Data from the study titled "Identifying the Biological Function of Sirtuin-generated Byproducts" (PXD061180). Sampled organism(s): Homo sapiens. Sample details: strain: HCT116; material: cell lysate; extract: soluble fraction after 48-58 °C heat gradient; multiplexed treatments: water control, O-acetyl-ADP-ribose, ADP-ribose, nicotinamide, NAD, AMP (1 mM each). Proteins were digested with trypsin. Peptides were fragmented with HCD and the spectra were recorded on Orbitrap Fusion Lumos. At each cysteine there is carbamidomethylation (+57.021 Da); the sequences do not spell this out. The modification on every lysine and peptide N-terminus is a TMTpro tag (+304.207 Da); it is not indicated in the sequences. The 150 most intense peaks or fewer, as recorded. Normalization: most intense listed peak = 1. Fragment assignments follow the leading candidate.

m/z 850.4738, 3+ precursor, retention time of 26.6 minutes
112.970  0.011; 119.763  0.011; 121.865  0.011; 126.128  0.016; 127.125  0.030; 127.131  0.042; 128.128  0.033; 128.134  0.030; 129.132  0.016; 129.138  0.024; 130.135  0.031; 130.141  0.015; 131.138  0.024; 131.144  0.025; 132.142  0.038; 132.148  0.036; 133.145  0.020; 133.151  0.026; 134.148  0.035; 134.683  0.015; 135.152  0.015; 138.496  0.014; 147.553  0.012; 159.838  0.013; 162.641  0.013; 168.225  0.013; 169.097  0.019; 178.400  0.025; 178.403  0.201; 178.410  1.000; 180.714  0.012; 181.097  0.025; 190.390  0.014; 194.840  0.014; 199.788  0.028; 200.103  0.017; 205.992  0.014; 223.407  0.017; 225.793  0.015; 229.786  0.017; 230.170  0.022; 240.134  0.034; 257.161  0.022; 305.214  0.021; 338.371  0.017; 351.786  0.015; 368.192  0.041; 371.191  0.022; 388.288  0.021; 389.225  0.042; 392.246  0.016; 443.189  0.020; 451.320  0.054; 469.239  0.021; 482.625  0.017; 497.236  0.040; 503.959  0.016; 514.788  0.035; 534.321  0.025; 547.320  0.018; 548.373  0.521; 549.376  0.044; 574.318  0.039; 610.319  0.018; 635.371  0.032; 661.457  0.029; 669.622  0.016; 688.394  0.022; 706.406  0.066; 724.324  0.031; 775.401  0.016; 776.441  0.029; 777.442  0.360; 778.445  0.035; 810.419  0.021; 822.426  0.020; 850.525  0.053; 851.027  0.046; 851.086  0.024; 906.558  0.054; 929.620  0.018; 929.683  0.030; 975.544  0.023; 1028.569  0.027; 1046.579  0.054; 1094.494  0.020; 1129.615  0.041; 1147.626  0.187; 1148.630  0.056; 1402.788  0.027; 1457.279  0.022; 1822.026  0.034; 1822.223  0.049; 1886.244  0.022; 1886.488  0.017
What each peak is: reporter = 126.128; reporter = 127.125; reporter = 127.131; reporter = 128.128; reporter = 128.134; reporter = 129.132; reporter = 129.138; reporter = 130.135; reporter = 130.141; reporter = 131.138; reporter = 131.144; reporter = 132.142; reporter = 132.148; reporter = 133.145; reporter = 133.151; reporter = 134.148; reporter = 135.152; int AAP = 240.134; intact tag = 305.214; int PAAQ = 368.192; int PTAT = 371.191; b1 = 392.246; y1 = 451.320; int PAAQE = 497.236; b3 = 534.321; y2 = 548.373; y2+i = 549.376; b4 = 635.371; y3 = 661.457; b5-H2O = 688.394; b5 = 706.406; b6 = 777.442; b6+i = 778.445; y6 = 906.558; b8 = 975.544; b9-H2O = 1028.569; b9 = 1046.579; b10-H2O = 1129.615; b10 = 1147.626; b10+i = 1148.630; y11 = 1402.788
ID: SAATAAPTATPAAQESGTIPK (99%)
Modified residues: only the fixed ones
Elemental formula: C98[13C]14H187N25[15N]4O37
Calculated monoisotopic mass: 2548.3994 Da
Share of listed intensity explained: 50%
Cleavages seen: 12 of 20
Organism: Homo sapiens
Neutral mass: 2548.400 Da
Specificity: one end was not made by the enzyme